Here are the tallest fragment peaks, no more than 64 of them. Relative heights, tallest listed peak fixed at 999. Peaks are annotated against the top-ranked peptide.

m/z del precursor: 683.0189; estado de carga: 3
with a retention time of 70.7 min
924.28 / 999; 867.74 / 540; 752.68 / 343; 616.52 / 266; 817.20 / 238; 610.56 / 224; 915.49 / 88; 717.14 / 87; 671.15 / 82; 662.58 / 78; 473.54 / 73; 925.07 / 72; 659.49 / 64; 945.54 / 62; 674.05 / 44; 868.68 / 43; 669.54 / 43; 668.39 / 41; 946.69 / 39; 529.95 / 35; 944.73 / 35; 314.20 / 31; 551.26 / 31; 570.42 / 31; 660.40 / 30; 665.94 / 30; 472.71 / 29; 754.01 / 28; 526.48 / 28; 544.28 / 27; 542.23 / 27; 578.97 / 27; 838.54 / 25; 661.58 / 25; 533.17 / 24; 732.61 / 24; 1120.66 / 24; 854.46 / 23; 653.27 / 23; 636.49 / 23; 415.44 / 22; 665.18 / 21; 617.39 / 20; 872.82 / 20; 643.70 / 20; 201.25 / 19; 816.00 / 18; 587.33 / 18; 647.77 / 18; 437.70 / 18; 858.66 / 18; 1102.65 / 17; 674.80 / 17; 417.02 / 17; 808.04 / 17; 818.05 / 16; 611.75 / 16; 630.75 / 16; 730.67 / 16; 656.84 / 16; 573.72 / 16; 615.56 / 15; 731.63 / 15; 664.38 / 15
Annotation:
314.20 → b3
544.28 → b5
610.56 → y17-H2O+++
616.52 → y17+++
659.49 → y12++
717.14 → y13++
752.68 → y14++
817.20 → y15++
867.74 → y16++
924.28 → y17++
Putative peptide: TVLTEADGDMEAAVDLLRK
Probability correct: 90%
Mods: none
Molecular formula: C86H147N23O32S
Calculated mass: 2046.0303 Da
Error: +2.2 ppm
Matched intensity: 64%
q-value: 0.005
Protein match: Elongation factor Ts (tsf, A0A1E7YJL2)
Location: 24-42
Taxon: Acidithiobacillus caldus
Precursor neutral mass: 2046.035 Da
Order not fixed by the main ion series: T1-V2, G8-K19

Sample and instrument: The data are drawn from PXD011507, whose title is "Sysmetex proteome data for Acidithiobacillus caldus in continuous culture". organism=Acidithiobacillus caldus. Experimental condition: strain: DSM 8584; genome: GCF_000175575.2; setting: axenic continuous culture, 38 °C; medium: Mackintosh basal salt medium with 5 mM potassium tetrathionate, pH 2.0. Enzyme: trypsin. Recorded with CID fragmentation (instrument: LTQ Orbitrap Elite). Fragment tolerance: 0.5 m/z.